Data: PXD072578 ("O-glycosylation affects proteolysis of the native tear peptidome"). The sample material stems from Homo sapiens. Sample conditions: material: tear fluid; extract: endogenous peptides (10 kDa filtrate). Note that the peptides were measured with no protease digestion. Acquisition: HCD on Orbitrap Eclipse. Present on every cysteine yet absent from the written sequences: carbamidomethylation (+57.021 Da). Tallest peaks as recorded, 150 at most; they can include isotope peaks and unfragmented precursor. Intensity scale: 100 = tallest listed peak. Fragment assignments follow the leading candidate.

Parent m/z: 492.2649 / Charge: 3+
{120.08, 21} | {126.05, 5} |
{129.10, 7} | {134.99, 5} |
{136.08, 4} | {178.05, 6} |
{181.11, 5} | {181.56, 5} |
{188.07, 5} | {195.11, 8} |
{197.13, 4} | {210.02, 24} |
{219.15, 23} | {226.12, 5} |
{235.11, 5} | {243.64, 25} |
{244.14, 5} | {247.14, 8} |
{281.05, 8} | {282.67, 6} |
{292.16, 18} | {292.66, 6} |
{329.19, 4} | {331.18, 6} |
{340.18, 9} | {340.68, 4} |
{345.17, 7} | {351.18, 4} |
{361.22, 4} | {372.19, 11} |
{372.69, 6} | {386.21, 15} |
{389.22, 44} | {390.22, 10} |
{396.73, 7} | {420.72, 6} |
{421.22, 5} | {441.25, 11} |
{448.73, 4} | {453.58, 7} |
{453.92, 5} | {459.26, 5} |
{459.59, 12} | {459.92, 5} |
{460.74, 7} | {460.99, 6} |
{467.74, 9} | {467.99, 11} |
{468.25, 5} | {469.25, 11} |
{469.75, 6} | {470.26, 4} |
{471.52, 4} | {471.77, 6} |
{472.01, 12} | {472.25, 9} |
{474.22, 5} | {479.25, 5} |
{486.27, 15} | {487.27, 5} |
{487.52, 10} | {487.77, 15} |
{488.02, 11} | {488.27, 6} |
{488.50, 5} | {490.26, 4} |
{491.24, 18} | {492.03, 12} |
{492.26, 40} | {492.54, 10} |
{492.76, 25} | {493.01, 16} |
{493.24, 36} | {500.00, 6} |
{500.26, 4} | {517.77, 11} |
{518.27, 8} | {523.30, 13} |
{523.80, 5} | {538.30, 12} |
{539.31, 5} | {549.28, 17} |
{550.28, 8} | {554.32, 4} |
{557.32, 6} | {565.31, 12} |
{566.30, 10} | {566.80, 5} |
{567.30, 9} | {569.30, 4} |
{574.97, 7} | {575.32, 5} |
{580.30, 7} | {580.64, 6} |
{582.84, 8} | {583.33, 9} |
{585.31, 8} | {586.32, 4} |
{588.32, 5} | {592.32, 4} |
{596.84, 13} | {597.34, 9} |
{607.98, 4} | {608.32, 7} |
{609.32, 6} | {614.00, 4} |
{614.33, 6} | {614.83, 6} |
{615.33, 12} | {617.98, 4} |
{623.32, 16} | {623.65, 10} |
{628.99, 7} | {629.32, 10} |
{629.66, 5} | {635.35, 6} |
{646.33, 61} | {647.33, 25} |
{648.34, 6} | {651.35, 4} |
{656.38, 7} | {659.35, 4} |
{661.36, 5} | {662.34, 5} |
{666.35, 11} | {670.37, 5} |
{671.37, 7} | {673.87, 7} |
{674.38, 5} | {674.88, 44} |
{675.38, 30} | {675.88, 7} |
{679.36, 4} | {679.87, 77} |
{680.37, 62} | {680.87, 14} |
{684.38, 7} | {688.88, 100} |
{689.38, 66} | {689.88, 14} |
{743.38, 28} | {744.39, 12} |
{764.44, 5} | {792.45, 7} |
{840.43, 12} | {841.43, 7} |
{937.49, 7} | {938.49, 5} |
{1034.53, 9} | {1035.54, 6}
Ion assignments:
- F immonium, 120.08
- Y immonium, 136.08
- a2, 219.15
- b2, 247.14
- internal PPP, 292.16
- y3, 329.19
- y7(2+), 372.19
- y7(2+) isotope, 372.69
- y4, 386.21
- internal PPPP, 389.22
- internal PPPP isotope, 390.22
- y8(2+), 420.72
- y8(2+) isotope, 421.22
- b4, 441.25
- y9(2+), 469.25
- y9(2+) isotope, 469.75
- internal PPPPP, 486.27
- internal PPPPP isotope, 487.27
- y10(2+), 517.77
- y10(2+) isotope, 518.27
- b5, 538.30
- b5 isotope, 539.31
- y5, 549.28
- y5 isotope, 550.28
- y11(2+), 566.30
- y11(2+) isotope, 566.80
- y12(2+), 614.83
- b6, 635.35
- y6, 646.33
- y6 isotope, 647.33
- y6 2nd isotope, 648.34
- y7, 743.38
- y7 isotope, 744.39
- y8, 840.43
- y8 isotope, 841.43
- y9, 937.49
- y9 isotope, 938.49
- y10, 1034.53
- y10 isotope, 1035.54
Putative peptide: FVPPPPPPPYGPGR (very high, 99%)
Modifications: none
Mass error: -2.7 ppm
Explained intensity: 28%
Backbone bonds with an ion: 10 of 13
Source protein: Submaxillary gland androgen-regulated protein 3B (SMR3B, P02814)
Protein's organism: Homo sapiens
Order not fixed by the main ion series: F1-V2, P12-R14